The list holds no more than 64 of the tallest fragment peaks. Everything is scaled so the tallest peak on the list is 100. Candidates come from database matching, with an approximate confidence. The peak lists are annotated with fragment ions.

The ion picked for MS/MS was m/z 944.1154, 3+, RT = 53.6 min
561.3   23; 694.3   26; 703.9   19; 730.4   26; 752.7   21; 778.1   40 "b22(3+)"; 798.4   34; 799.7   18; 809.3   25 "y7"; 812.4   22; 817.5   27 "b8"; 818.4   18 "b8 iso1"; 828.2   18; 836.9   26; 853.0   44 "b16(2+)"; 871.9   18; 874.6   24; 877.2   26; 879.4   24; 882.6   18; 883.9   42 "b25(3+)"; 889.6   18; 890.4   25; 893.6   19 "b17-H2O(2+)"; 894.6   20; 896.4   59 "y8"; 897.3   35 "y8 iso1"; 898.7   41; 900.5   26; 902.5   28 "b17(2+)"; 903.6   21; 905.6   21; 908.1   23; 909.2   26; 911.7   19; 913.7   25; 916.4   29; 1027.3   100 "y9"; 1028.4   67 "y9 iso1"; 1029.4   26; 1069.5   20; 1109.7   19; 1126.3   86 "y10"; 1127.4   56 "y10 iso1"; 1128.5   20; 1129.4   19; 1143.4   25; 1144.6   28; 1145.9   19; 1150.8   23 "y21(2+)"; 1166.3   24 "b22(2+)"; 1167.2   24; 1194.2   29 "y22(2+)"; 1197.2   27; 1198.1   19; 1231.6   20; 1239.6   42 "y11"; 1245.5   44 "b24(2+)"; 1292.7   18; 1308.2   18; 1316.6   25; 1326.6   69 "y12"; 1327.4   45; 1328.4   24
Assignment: TVDKSTGKPTLYNVSLVMSDTAGTC(+57.02)Y + a sodium ion in place of a proton (+21.982 Da) (site open) [about even, 40%]

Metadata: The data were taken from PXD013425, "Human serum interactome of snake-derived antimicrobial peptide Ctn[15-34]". Biological source: Homo sapiens. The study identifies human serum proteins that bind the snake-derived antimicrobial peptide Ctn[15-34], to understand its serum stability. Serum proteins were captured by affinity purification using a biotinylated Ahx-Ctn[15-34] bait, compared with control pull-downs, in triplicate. Sample details: material: serum; extract: affinity purification. Protein cleavage by trypsin. The fragmentation method was CID, and the measurements were made on LTQ Orbitrap Velos. The fragment scans are low resolution (about ±0.5 m/z).